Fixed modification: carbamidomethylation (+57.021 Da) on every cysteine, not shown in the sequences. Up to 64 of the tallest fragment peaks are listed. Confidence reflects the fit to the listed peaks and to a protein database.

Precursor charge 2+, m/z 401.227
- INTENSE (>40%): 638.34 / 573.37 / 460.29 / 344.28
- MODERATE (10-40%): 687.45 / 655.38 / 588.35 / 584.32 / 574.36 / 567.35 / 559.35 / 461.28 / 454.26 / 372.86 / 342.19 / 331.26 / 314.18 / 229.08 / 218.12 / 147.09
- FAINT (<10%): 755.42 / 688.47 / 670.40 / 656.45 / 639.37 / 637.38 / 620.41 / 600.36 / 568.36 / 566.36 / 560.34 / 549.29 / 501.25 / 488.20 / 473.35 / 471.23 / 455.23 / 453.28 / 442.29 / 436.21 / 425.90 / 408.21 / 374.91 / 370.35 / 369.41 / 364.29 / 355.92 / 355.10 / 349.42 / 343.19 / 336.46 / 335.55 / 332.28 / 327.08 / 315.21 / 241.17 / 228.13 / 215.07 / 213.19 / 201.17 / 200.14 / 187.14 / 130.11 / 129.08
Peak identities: 460.29 [y(4)+], 344.28 [y(6)++], 573.37 [y(5)+], 638.34 [b(7)-NH3+], 331.26 [y(3)+], 218.12 [y(2)+], 687.45 [y(6)+], 314.18 [y(3)-NH3+ or a(4)+], 342.19 [b(4)+], 147.09 [y(1)+], 655.38 [b(7)+], 229.08 [b(3)+], 567.35 [b(6)-NH3+], 461.28 [y(4)+ isotope], 372.86 [y(7)++], 454.26 [b(5)-NH3+], 584.32 [b(6)+], 574.36 [y(5)+ isotope], 639.37 [b(7)-NH3+ isotope], 471.23 [b(5)+], 130.11 [y(1)-NH3+], 670.40 [y(6)-NH3+], 200.14 [y(2)-H2O+], 656.45 [b(7)+ isotope], 688.47 [y(6)+ isotope], 442.29 [y(4)-H2O+], 637.38 [b(7)-H2O+], 129.08 [y(1)-H2O+], 568.36 [b(6)-NH3+ isotope], 566.36 [b(6)-H2O+], 455.23 [b(5)-NH3+ isotope], 453.28 [b(5)-H2O+]
Putative IDs: {"GGNLEIAK": 0.99}
Modified residues: none; Theoretical neutral mass: 800.4392 Da; Share of listed intensity explained: 77%; Cleavages seen: 7 of 7; Protein match: Elongation factor Ts (tsf, Q601Z2); Protein positions: 172-179

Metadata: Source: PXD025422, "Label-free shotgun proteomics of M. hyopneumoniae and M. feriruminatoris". The study's record names Mesomycoplasma hyopneumoniae 232 and Mycoplasma feriruminatoris. Sample details: strain: 232; material: cells; medium: Hayflick medium without glucose with 0.5% sodium pyruvate; time: 48 h growth. Protein cleavage by trypsin. Spectra were recorded on LTQ Orbitrap Velos using CID fragmentation. Fragment m/z values are accurate only to about 0.5.